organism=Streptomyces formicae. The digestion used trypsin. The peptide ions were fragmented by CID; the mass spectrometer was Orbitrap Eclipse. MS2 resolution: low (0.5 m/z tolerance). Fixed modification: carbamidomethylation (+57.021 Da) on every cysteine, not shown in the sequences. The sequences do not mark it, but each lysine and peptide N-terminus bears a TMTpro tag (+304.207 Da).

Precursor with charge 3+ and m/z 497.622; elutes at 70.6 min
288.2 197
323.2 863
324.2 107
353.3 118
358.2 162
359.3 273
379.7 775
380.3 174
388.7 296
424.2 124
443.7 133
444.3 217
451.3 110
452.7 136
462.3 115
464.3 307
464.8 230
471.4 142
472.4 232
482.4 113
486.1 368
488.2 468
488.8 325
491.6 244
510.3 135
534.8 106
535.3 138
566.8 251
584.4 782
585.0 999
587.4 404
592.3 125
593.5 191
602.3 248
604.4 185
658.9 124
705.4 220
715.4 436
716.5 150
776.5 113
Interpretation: LGETAQDLALR (confidence 99%)
PTMs: only the fixed ones
Formula: C58[13C]7H112N16[15N]2O21
Theoretical neutral mass: 1489.8425 Da
Intensity explained: 39%
Cleavages seen: 8 of 10
Protein match: Heparin binding hemagglutinin HbhA (KY5_3754c, A0A291QAW6)
Protein positions: 93-103
Taxon: Streptomyces formicae
Measured neutral mass: 1489.844 Da
Explained peaks:
mz,ion
288.2,y2
358.2,y6^2
359.3,y3
379.7,b5-H2O^2
388.7,b5^2
472.4,y4
510.3,b7^2
566.8,b8^2
587.4,y5
602.3,b9^2
604.4,b3
658.9,b10^2
705.4,b4
715.4,y6
716.5,y6 iso1
776.5,b5